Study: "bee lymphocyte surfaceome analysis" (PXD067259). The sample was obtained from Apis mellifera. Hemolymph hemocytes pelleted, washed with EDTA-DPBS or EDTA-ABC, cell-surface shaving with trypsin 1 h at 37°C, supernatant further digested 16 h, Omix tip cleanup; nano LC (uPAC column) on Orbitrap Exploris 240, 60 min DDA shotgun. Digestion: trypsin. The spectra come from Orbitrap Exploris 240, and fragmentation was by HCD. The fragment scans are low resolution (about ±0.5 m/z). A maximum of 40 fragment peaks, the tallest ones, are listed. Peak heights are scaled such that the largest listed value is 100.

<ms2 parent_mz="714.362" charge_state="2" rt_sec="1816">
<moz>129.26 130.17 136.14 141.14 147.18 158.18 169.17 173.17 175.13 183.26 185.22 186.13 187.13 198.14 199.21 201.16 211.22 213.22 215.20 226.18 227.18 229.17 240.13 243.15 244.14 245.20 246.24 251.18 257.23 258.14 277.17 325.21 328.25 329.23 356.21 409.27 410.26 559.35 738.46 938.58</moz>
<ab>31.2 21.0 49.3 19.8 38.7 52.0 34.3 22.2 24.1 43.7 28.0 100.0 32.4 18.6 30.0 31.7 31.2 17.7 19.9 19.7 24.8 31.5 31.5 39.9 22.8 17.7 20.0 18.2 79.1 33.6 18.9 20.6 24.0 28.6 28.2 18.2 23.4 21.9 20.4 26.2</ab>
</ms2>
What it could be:
* NAAAYSIAEQYVK | firm, 99%
Bond coverage: 6 of 12
Organism: Apis mellifera
Peak annotations: 129.26 y1-H2O | 136.14 imm Y | 147.18 y1 | 158.18 a2 | 169.17 b2-NH3 | 186.13 b2 | 229.17 a3 | 240.13 b3-NH3 | 246.24 y2 | 257.23 b3 | 328.25 b4 | 409.27 y3